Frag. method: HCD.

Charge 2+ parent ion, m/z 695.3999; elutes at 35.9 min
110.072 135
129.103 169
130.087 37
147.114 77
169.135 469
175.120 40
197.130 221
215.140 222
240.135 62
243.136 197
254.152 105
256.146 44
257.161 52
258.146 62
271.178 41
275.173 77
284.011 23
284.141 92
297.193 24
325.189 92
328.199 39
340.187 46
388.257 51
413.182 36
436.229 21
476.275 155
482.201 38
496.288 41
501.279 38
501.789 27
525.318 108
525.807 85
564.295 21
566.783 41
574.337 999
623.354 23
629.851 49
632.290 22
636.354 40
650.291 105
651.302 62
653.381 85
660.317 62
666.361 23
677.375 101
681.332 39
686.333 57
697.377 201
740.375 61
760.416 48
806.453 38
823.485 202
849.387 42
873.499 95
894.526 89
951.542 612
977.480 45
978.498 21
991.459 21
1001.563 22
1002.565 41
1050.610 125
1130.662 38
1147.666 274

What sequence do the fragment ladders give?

Neutral precursor mass: 1388.785 Da, from m/z 695.3999 at charge 2+.

y ladder, read from the C-terminal end, beginning with water plus a proton (19.018):
y1 147.114: +128.096 = K
y2 275.173: +128.059 = Q
y3 388.257: +113.084 = L/I
y4 525.318: +137.061 = H
y5 653.381: +128.063 = Q
y7 823.485: +170.104 = tentatively A + V, or G + L/I, order unknown
y8 894.526: +71.041 = A
y9 951.542: +57.016 = G
y10 1050.610: +99.068 = V
y11 1147.666: +97.056 = P
Delta mass, final y ion to intact peptide (MH+): 242.13 = tentatively E + L/I, or K + N, order unknown

b series, N-terminal residue first, counted from a proton (1.007):
b2 243.136: +242.129 = tentatively E + L/I, or K + N, order unknown
b3 340.187: +97.051 = P

These singly charged ions give only part of the sequence: (242.129 Da)PVGA(170.104 Da)QHLQK. I and L are not distinguished.

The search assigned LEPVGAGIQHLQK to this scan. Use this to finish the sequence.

- LE: calculated 242.127, observed 242.129
- GI: calculated 170.106, observed 170.104
Peptide mass: 1388.778 Da (calculated).

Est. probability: 0.99
Peaks accounted for:
- 147.114: y1
- 275.173: y2
- 388.257: y3
- 525.318: y4
- 653.381: y5
- 823.485: y7
- 894.526: y8
- 951.542: y9
- 476.275: y9(2+)
- 1050.610: y10
- 525.807: y10(2+)
- 1147.666: y11
- 574.337: y11(2+)
- 243.136: b2
- 340.187: b3
- 129.103: y1-18
- 130.087: y1-17
- 257.161: y2-18
- 258.146: y2-17
- 636.354: y5-17
- 806.453: y7-17
- 629.851: y12-18(2+)
- 215.140: a2
- 169.135: internal PV-28
- 197.130: internal PV
- 254.152: internal PVG
- 325.189: internal PVGA
- 110.072: imm H